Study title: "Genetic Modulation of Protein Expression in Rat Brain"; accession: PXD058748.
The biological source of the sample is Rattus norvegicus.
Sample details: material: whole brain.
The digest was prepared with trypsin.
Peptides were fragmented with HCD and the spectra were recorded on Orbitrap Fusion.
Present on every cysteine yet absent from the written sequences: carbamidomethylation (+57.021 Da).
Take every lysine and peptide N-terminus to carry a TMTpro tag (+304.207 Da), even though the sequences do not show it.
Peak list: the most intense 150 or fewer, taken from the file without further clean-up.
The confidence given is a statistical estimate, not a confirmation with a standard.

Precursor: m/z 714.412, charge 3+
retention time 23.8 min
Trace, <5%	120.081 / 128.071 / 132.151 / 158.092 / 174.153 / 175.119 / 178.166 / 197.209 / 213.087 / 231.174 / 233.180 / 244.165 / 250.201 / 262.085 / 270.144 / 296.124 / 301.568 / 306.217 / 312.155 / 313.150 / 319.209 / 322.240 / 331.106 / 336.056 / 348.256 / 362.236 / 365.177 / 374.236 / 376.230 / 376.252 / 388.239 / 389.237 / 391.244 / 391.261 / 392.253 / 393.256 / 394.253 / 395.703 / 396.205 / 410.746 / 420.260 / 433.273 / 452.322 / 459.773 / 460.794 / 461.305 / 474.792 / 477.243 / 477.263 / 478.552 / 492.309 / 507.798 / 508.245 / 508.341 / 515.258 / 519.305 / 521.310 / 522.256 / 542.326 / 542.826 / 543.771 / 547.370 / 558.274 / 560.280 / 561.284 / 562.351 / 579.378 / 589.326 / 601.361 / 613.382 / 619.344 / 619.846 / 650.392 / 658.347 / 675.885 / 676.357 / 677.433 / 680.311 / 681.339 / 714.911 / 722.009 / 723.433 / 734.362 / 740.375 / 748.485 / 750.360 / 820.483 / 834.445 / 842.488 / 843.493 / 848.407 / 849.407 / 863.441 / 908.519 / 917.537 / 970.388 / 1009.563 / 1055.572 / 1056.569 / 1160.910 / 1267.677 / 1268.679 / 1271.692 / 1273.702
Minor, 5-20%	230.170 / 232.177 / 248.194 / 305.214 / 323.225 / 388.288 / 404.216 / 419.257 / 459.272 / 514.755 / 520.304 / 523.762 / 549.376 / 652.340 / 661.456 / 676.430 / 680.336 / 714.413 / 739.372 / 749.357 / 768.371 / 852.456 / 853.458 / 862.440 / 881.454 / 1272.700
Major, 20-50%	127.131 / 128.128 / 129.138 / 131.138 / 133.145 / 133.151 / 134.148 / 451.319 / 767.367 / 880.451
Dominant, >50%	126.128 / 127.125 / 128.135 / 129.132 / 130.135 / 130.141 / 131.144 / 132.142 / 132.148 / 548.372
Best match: AVSPAATQPPPPSGAGK (confidence 90%)
Monoisotopic mass: 2140.2137 Da; Share of listed intensity explained: 64%; Cleavages seen: 9 of 16; Protein: Striated muscle-specific serine/threonine-protein kinase (Speg, Q63638); Taxon: Rattus norvegicus; Measured neutral mass: 2140.214 Da; Order not shown by the fragments: V2-S3, P4-P9, S13-G14
Peak annotations: 451.319 y1, 508.341 y2, 579.378 y3, 723.433 y5, 820.483 y6, 410.746 y6 2+, 917.537 y7, 459.272 y7 2+, 507.798 y8 2+, 589.326 y16 3+, 376.252 b1, 562.351 b3, 348.256 a1, 714.413 parent 3+, 305.214 whole tag, 126.128 tag reporter, 127.125 tag reporter, 127.131 tag reporter, 128.128 tag reporter, 128.135 tag reporter, 129.132 tag reporter, 129.138 tag reporter, 130.135 tag reporter, 130.141 tag reporter, 131.138 tag reporter, 131.144 tag reporter, 132.142 tag reporter, 132.148 tag reporter, 132.151 tag reporter, 133.145 tag reporter, 133.151 tag reporter, 134.148 tag reporter, 306.217 whole tag isotope, 452.322 y1 isotope, 459.773 y7 2+ isotope